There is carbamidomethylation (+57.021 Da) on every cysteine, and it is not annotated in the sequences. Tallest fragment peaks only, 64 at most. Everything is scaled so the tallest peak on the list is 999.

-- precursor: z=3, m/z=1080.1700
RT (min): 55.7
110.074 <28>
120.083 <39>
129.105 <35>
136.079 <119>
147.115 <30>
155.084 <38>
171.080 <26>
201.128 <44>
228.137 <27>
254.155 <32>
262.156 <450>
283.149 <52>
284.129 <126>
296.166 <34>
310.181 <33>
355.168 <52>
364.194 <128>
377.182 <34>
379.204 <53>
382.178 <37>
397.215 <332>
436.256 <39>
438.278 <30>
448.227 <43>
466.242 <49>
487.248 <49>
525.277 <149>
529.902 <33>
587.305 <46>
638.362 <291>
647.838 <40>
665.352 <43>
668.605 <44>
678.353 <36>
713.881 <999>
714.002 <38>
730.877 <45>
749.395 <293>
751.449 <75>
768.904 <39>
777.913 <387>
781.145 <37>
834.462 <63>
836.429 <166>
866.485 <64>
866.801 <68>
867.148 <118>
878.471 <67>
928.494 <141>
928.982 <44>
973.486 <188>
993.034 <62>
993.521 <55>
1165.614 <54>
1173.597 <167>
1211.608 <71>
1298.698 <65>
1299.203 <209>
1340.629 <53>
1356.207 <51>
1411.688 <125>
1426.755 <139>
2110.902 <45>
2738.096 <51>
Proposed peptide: QALTSCGFDCLETSIGAPGVSIHSATSLDSR via the M+1 peak
Est. probability: 0.50
Alternatives: Q[+0.9840]ALTSCGFDCLETSIGAPGVSIHSATSLDSR (confidence 0.40)
A deamidated peptide is hard to tell from a heavier isotope of the unmodified one.
From protein: Mevalonate kinase (MVK, Q03426)
Taxon: Homo sapiens
Measured neutral mass: 3237.488 Da (M+1 peak)
Fragment matches for the leading candidate: 110.07 [Imm-H] | 120.08 [Imm-F] | 254.16 [internal PGV] | 262.16 [y2] | 296.17 [b3-NH3] | 377.18 [y3] | 397.22 [b4-NH3] | 487.25 [y9²⁺] | 587.31 [y11²⁺] | 665.35 [y13²⁺] | 678.35 [y6] | 713.88 [y14²⁺] | 749.40 [y15²⁺] | 768.90 [y16-H2O²⁺] | 777.91 [y16²⁺] | 834.46 [y17²⁺] | 836.43 [y8] | 928.49 [y19²⁺] | 973.49 [y9] | 1173.60 [y11] | 1426.76 [y14]

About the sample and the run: The specimen is from Homo sapiens. Digestion of the proteins employed trypsin. Fragmentation = HCD.